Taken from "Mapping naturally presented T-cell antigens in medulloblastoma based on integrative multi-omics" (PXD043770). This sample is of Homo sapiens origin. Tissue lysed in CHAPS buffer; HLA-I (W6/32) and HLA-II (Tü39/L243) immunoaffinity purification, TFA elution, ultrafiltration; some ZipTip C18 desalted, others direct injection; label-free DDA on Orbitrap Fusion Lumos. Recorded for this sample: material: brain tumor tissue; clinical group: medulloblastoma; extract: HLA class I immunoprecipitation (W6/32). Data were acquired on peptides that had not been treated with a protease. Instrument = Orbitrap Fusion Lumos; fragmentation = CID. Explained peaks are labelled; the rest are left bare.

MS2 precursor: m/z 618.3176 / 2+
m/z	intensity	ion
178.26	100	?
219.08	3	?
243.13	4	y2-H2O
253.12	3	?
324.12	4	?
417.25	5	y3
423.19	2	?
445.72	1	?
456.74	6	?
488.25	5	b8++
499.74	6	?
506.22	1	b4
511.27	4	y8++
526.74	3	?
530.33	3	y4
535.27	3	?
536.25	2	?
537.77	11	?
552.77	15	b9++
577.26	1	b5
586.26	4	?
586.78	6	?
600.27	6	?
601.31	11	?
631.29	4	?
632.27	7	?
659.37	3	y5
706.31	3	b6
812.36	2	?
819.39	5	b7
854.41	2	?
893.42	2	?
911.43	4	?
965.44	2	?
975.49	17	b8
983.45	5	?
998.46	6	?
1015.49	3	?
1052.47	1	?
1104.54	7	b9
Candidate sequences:
- DVYQAELREL (high)
Modified residues: none
Precursor error: +1.0 ppm
Intensity explained: 26%
Bonds covered: 7 of 9
Protein's organism: Homo sapiens
Measured neutral mass: 1234.621 Da
Stretches of unproven order: D1-V2, Y3-Q4